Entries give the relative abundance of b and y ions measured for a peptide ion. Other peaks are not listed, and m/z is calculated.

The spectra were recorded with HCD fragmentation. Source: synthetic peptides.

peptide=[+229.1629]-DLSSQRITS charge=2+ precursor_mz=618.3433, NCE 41
207.098 <22> (y2)
345.197 <100> (b1)
458.281 <40> (b2)
458.756 <81> (b6^2+)
476.283 <13> (y4)
515.298 <13> (b7^2+)
545.313 <84> (b3)
565.822 <11> (b8^2+)
604.341 <24> (y5)
632.345 <50> (b4)
691.373 <17> (y6)
760.404 <40> (b5)
778.405 <38> (y7)
891.489 <87> (y8)

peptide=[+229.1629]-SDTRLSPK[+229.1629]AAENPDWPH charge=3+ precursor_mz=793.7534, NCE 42
156.077 <100> (y1)
253.130 <42> (y2)
317.202 <3> (b1)
345.193 <4> (b4^2+)
432.229 <25> (b2)
439.209 <1> (y3)
533.277 <3> (b3)
689.378 <3> (b4)
707.925 <4> (b9^2+)
743.443 <5> (b10^2+)
807.964 <5> (b11^2+)
864.986 <8> (b12^2+)
889.494 <1> (b6)
913.512 <1> (b13^2+)
971.026 <8> (b14^2+)
986.547 <1> (b7)

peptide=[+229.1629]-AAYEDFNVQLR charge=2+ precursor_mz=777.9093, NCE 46
175.119 <67> (y1)
288.203 <10> (y2)
301.207 <71> (b1)
372.244 <57> (b2)
416.262 <5> (y3)
515.330 <5> (y4)
535.308 <33> (b3)
629.373 <4> (y5)
664.350 <23> (b4)
776.441 <22> (y6)
779.377 <100> (b5)
891.468 <3> (y7)
926.446 <12> (b6)
1020.511 <2> (y8)
1040.489 <11> (b7)
1254.611 <1> (y10)

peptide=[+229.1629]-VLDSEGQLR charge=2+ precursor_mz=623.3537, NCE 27
175.119 <36> (y1)
288.203 <4> (y2)
329.239 <40> (b1)
442.323 <15> (b2)
473.283 <40> (y4)
557.350 <100> (b3)
644.382 <8> (b4)
689.358 <97> (y6)
773.424 <34> (b5)
804.385 <14> (y7)
830.446 <6> (b6)
917.469 <34> (y8)
958.504 <26> (b7)
1071.588 <16> (b8)

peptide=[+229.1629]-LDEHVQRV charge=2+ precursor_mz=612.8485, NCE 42
118.086 <2> (y1)
274.187 <10> (y2)
343.254 <18> (b1)
362.695 <74> (b4^2+)
402.246 <19> (y3)
412.229 <18> (b5^2+)
458.281 <85> (b2)
476.258 <18> (b6^2+)
501.314 <10> (y4)
554.309 <12> (b7^2+)
587.324 <100> (b3)
638.373 <38> (y5)
724.383 <71> (b4)
767.416 <62> (y6)
823.451 <27> (b5)
882.443 <19> (y7)
951.510 <15> (b6)

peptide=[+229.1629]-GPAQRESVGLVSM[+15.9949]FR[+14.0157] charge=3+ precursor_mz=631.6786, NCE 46
189.135 <100> (y1)
287.192 <44> (b1)
336.203 <29> (y2)
370.224 <15> (b5^2+)
384.244 <6> (b2)
434.746 <5> (b6^2+)
455.282 <62> (b3)
469.760 <6> (y8^2+)
478.262 <15> (b7^2+)
527.796 <7> (b8^2+)
556.307 <56> (b9^2+)
583.340 <31> (b4)
612.849 <50> (b10^2+)
662.383 <14> (b11^2+)
669.339 <2> (y5)
705.899 <11> (b12^2+)
755.396 <3> (y13^2+)
938.513 <13> (y8)
1111.606 <6> (b9)
1224.690 <5> (b10)

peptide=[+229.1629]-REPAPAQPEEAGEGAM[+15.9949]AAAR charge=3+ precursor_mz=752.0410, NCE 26
175.119 <5> (y1)
246.156 <2> (y2)
258.161 <2> (b2^2+)
317.193 <3> (y3)
342.206 <6> (b4^2+)
388.230 <4> (y4)
390.732 <4> (b5^2+)
426.250 <6> (b6^2+)
460.716 <3> (y10^2+)
490.280 <100> (b7^2+)
515.314 <6> (b2)
538.806 <4> (b8^2+)
603.327 <30> (b9^2+)
638.285 <55> (y13^2+)
663.324 <15> (y7)
667.849 <37> (b10^2+)
683.404 <7> (b4)
703.367 <41> (b11^2+)
731.878 <14> (b12^2+)
786.360 <4> (y16^2+)
792.367 <4> (y8)
796.399 <20> (b13^2+)
824.910 <4> (b14^2+)
849.388 <15> (y9)
851.494 <4> (b6)
860.429 <3> (b15^2+)
870.404 <6> (y18^2+)
920.425 <10> (y10)
979.552 <23> (b7)
1040.502 <5> (b19^2+)
1275.563 <13> (y13)

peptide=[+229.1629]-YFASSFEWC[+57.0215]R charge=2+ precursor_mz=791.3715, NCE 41
175.119 <100> (y1)
335.150 <18> (y2)
393.234 <99> (b1)
521.229 <59> (y3)
540.302 <54> (b2)
611.339 <45> (b3)
650.271 <9> (y4)
698.371 <40> (b4)
785.403 <57> (b5)
797.340 <8> (y5)
884.372 <11> (y6)
932.472 <26> (b6)
971.404 <17> (y7)
1042.441 <20> (y8)
1061.514 <31> (b7)
1189.510 <26> (y9)
1407.624 <7> (b9)

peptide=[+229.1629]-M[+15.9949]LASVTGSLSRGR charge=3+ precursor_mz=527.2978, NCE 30
175.119 <95> (y1)
194.624 <7> (y3^2+)
232.140 <35> (y2)
294.682 <12> (y5^2+)
338.198 <16> (y6^2+)
366.709 <39> (y7^2+)
377.206 <21> (b1)
417.233 <58> (y8^2+)
466.767 <26> (y9^2+)
475.274 <30> (y4)
490.290 <35> (b2)
510.283 <28> (y10^2+)
545.802 <63> (y11^2+)
561.327 <49> (b3)
588.358 <12> (y5)
602.344 <100> (y12^2+)
648.359 <95> (b4)
674.876 <25> (b11^2+)
675.390 <33> (y6)
703.387 <40> (b12^2+)
732.411 <54> (y7)
747.427 <74> (b5)
833.459 <35> (y8)
848.475 <12> (b6)

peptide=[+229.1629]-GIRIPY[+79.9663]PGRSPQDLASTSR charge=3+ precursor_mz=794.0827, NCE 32
175.119 <30> (y1)
262.151 <5> (y2)
278.692 <5> (b3^2+)
287.192 <2> (b1)
335.234 <4> (b4^2+)
363.199 <3> (y3)
400.276 <4> (b2)
450.231 <6> (y4)
505.275 <4> (b6^2+)
521.268 <4> (y5)
556.377 <16> (b3)
582.312 <3> (b8^2+)
609.315 <12> (y11^2+)
634.352 <100> (y6)
637.826 <2> (y12^2+)
660.363 <41> (b9^2+)
669.461 <23> (b4)
686.352 <17> (y13^2+)
703.879 <13> (b10^2+)
749.379 <5> (y7)
816.435 <7> (b12^2+)
856.394 <31> (y15^2+)
873.948 <91> (b13^2+)
912.936 <10> (y16^2+)
966.009 <5> (b15^2+)
974.490 <29> (y9)
1009.543 <5> (b6)
1061.522 <16> (y10)
1103.565 <8> (b18^2+)

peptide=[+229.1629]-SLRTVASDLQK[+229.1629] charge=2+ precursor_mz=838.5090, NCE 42
317.202 <35> (b1)
376.276 <90> (y1)
430.286 <17> (b2)
504.334 <25> (y2)
530.303 <19> (b8^2+)
586.387 <11> (b3)
617.418 <63> (y3)
687.435 <11> (b4)
890.514 <12> (y6)
1059.600 <100> (b8)
1090.631 <14> (y8)
1300.742 <18> (b10)

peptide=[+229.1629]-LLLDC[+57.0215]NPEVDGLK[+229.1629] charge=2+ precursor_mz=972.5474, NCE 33
343.254 <45> (b1)
376.276 <35> (y1)
456.338 <42> (b2)
489.360 <7> (y2)
546.381 <100> (y3)
569.422 <44> (b3)
661.408 <24> (y4)
684.449 <80> (b4)
760.477 <12> (y5)
844.480 <12> (b5)
958.523 <21> (b6)
986.572 <34> (y7)
1100.615 <8> (y8)
1184.618 <6> (b8)
1260.646 <33> (y9)
1283.687 <5> (b9)
1375.672 <16> (y10)
1398.714 <18> (b10)
1488.757 <7> (y11)
1568.819 <2> (b12)
1601.841 <4> (y12)

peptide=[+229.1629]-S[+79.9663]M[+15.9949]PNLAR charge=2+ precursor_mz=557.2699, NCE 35
175.119 <100> (y1)
246.156 <14> (y2)
359.240 <7> (y3)
397.169 <50> (b1)
473.283 <2> (y4)
544.204 <7> (b2)
570.336 <63> (y5)
717.371 <19> (y6)
755.300 <10> (b4)
868.384 <7> (b5)
939.421 <6> (b6)

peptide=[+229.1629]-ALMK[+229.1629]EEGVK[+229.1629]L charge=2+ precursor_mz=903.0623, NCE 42
301.207 <59> (b1)
414.291 <54> (b2)
489.360 <34> (y2)
516.320 <4> (b5^2+)
545.332 <36> (b3)
580.841 <4> (b6^2+)
588.428 <7> (y3)
609.352 <7> (b7^2+)
645.450 <28> (y4)
696.420 <6> (y8^2+)
752.962 <4> (y9^2+)
774.492 <13> (y5)
837.515 <6> (b9^2+)
902.590 <29> (b4)
903.535 <100> (y6)
1031.632 <18> (b5)
1160.675 <20> (b6)
1217.696 <17> (b7)
1260.793 <8> (y7)
1316.765 <8> (b8)
1391.833 <4> (y8)